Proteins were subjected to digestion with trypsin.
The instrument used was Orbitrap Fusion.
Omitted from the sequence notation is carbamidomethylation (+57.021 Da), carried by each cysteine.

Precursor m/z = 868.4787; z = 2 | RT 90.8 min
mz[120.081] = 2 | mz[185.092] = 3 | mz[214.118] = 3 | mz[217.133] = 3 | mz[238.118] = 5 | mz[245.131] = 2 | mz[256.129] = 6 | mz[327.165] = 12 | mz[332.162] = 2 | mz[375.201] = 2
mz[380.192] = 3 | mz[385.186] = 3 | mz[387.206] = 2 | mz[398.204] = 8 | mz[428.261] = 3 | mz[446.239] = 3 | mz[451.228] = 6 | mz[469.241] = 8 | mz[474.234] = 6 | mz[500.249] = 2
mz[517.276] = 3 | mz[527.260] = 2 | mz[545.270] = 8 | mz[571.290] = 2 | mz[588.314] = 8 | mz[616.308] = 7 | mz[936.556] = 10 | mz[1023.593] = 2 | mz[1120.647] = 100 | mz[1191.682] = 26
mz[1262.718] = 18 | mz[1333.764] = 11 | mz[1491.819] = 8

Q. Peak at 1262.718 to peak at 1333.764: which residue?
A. Measured gap 71.046 versus residue mass 71.037: a match to alanine (A).

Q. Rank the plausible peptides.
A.
- FPSAAAAPSPGAIAVGPVR (very strong)

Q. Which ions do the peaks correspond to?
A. 1120.647: y12+; 1191.682: y13+; 1262.718: y14+; 327.165: int PSAA; 1333.764: y15+; 936.556: y10+; 469.241: int PSAAAA; 398.204: int PSAAA; 545.270: b6+; 588.314: a7+; 1491.819: y17+; 616.308: b7+; 474.234: b5+; 256.129: int PSA; 238.118: int PSA-H2O; 517.276: a6+; 446.239: a5+; 428.261: y4+; 185.092: int PS; 385.186: b4-H2O+; 217.133: a2+; 214.118: int AAA; 527.260: b6-H2O+; 120.081: immonium F; 332.162: b3+; 245.131: b2+; 1023.593: y11+

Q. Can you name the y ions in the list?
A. y4, y10, y11, y12, y13, y14, y15 and y17.

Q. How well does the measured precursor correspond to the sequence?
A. Theory gives m/z 868.4781; the error is then +0.7 ppm.